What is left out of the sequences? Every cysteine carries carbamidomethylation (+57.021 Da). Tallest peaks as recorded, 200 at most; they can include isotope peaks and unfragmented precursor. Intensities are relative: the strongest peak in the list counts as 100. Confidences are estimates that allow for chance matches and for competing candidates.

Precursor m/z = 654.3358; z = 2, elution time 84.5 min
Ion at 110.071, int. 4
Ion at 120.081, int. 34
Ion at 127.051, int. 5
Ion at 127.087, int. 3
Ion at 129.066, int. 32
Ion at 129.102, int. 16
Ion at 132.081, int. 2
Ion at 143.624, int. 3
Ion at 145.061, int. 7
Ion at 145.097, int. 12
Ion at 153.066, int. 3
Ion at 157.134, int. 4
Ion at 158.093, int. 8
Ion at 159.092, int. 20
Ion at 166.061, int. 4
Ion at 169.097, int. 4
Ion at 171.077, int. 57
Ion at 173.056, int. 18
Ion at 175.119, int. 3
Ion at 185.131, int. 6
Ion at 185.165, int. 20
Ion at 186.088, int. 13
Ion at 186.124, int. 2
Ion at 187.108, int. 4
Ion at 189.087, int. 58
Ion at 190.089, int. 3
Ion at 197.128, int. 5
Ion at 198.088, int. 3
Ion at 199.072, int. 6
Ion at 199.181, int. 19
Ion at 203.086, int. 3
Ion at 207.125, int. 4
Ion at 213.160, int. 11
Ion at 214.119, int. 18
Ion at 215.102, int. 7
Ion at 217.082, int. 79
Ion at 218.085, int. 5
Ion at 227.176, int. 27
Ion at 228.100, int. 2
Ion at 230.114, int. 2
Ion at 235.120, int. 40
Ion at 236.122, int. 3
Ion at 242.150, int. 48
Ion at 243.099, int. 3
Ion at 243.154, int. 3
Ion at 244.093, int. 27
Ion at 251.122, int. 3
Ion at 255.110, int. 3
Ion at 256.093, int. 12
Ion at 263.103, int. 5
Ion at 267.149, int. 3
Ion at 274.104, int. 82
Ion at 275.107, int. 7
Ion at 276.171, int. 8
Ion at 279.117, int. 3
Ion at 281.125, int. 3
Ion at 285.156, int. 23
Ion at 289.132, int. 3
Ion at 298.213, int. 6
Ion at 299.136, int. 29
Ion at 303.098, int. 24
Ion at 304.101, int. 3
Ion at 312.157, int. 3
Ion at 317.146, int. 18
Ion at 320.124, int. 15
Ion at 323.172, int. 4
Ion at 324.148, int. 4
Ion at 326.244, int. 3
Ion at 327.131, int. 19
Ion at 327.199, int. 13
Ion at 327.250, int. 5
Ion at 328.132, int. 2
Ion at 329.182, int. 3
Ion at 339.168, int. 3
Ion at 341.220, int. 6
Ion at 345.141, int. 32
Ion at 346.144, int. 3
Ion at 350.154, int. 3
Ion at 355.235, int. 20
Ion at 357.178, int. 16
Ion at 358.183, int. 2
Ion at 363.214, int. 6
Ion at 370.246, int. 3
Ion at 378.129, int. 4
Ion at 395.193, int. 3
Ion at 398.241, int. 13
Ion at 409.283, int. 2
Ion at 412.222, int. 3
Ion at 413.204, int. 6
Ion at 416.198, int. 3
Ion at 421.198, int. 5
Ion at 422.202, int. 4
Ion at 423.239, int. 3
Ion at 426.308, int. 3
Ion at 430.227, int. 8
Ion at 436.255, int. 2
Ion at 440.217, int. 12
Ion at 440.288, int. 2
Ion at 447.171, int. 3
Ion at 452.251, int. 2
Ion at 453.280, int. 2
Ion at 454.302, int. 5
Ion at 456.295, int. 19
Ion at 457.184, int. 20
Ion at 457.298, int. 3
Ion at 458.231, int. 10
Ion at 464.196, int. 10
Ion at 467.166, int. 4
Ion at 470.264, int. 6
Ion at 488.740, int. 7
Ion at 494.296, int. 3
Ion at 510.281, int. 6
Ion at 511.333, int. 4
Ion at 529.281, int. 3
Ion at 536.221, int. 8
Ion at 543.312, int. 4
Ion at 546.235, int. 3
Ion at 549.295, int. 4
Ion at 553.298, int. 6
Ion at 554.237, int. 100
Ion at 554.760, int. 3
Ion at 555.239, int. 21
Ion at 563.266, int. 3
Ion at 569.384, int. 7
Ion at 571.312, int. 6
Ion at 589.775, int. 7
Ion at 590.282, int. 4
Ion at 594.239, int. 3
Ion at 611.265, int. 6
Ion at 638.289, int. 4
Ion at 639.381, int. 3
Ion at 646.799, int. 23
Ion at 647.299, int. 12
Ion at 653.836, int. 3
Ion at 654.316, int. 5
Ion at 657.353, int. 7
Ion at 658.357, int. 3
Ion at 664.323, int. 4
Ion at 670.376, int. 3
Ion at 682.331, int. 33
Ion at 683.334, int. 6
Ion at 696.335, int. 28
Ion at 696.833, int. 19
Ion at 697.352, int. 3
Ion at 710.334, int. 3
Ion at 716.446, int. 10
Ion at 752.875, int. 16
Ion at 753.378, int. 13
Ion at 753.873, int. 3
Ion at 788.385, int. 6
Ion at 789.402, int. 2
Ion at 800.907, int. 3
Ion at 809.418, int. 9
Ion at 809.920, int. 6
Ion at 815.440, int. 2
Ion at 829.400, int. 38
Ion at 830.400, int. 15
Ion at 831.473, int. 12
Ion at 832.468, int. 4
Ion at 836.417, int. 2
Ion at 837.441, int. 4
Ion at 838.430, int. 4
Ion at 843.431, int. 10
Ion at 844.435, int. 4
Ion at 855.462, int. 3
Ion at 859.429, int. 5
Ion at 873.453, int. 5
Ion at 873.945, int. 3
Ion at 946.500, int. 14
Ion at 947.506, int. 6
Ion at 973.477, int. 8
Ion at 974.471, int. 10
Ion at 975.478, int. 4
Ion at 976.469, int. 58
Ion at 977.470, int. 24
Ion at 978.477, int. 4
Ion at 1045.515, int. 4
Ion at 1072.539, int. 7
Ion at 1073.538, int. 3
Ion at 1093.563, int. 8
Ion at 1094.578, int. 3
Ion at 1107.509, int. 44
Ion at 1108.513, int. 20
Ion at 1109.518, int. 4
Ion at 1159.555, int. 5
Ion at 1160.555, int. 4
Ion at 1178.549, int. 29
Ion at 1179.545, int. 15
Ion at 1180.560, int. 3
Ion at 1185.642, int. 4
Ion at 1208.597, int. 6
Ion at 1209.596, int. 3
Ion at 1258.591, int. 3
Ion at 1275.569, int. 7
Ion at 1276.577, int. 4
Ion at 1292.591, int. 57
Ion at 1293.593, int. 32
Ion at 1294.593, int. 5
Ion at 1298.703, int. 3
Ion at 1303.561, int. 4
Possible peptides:
#1 VDFDDFLPAIR	90%
Theoretical neutral mass: 1306.6558 Da
Explained intensity: 6%
Bonds covered: 7 of 10
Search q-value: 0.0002
Source protein: Myosin XVIIIb (Myo18b, E9PV66)
Residues: 2478-2488
Neutral mass: 1306.657 Da
Assigned peaks: {"120.081": "Imm-F", "158.093": "y1-NH3", "175.119": "y1", "187.108": "a2", "215.102": "b2", "456.295": "y4", "457.298": "y4 isotope", "716.446": "y6", "831.473": "y7", "946.500": "y8", "947.506": "y8 isotope", "1093.563": "y9", "1208.597": "y10", "1209.596": "y10 isotope"}

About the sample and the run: The sample was sourced from Mus musculus. Sample details: material: primary myoblasts; genotype: floxed control (Tnf flox); time: 2 days differentiation; extract: nuclear protein fraction. Enzyme: trypsin. For these measurements the instrument was Orbitrap Exploris 480 and fragmentation was done by HCD.